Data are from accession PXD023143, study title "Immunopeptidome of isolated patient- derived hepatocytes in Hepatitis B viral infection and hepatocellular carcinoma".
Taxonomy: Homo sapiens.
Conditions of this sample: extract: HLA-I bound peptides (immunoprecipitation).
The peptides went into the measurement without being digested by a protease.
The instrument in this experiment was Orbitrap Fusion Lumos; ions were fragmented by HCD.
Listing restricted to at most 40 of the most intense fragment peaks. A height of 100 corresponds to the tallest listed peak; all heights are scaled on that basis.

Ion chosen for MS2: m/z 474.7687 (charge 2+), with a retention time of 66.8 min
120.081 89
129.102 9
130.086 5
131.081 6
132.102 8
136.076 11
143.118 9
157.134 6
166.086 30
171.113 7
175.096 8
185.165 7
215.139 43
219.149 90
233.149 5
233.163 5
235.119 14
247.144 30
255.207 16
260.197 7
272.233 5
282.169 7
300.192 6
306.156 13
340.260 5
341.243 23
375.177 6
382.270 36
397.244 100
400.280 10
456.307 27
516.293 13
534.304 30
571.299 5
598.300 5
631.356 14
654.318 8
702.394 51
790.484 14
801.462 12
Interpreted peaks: 397.244 = y4, 219.149 = a2, 120.081 = imm. F, 702.394 = y7, 534.304 = y5, 247.144 = b2, 631.356 = y6, 235.119 = PH internal, 306.156 = APH internal, 801.462 = y8, 143.118 = VA-CO internal, 132.102 = y1, 171.113 = VA internal, 300.192 = y3
ID: FVAPHPPAL
Reliability: 0.99
Other contenders: none found
Modified residues: none; Elemental formula: C47H69N11O10; Error: -0.0 ppm; Matched intensity: 59%; Backbone bonds with an ion: 7 of 8; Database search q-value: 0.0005; Source protein: Transcriptional regulator ERG (ERG, P11308); Residues: 430-438; Organism: Homo sapiens